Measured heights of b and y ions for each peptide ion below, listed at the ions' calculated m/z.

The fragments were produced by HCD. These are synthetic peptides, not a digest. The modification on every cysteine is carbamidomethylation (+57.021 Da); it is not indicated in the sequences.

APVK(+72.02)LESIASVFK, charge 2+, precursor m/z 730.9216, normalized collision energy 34
{147.113, 62%} y1+;{169.097, 100%} b2+;{268.166, 18%} b3+;{294.181, 65%} y2+;{393.250, 22%} y3+;{468.282, 47%} b4+;{480.282, 25%} y4+;{551.319, 17%} y5+;{581.366, 11%} b5+;{695.403, 24%} y12++;
{710.408, 12%} b6+;{751.435, 27%} y7+;{797.440, 12%} b7+;{880.477, 44%} y8+;{910.524, 10%} b8+;{993.562, 69%} y9+;{1193.678, 57%} y10+;{1292.746, 27%} y11+

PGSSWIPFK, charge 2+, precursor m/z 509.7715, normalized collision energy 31
{147.113, 62%} y1+;{155.081, 37%} b2+;{242.114, 12%} b3+;{294.181, 15%} y2+;{329.146, 6%} b4+;{389.218, 5%} y6++;{391.234, 100%} y3+;{432.734, 2%} y7++;{461.245, 1%} y8++;{504.318, 12%} y4+;
{515.225, 17%} b5+;{628.309, 14%} b6+;{690.397, 7%} y5+;{725.362, 1%} b7+;{777.429, 4%} y6+;{872.430, 1%} b8+;{921.483, 35%} y8+

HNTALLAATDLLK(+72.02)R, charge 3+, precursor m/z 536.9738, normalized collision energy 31
{175.119, 23%} y1+;{212.601, 1%} b4++;{244.663, 2%} y3++;{252.109, 9%} b2+;{269.143, 5%} b5++;{301.205, 4%} y4++;{325.685, 10%} b6++;{353.157, 5%} b3+;{358.719, 1%} y5++;{361.203, 15%} b7++;
{375.235, 23%} y2+;{396.722, 3%} b8++;{409.243, 2%} y6++;{424.194, 18%} b4+;{447.246, 2%} b9++;{488.319, 41%} y3+;{504.759, 1%} b10++;{536.822, 6%} y9++;{537.278, 100%} b5+;{601.403, 36%} y4+;
{628.882, 1%} y11++;{650.362, 44%} b6+;{716.430, 42%} y5+;{717.901, 1%} b13++;{721.399, 29%} b7+;{792.436, 9%} b8+;{817.478, 33%} y6+;{888.515, 19%} y7+;{893.484, 1%} b9+;{959.552, 9%} y8+;
{1008.511, 3%} b10+;{1121.595, 1%} b11+;{1234.679, 1%} b12+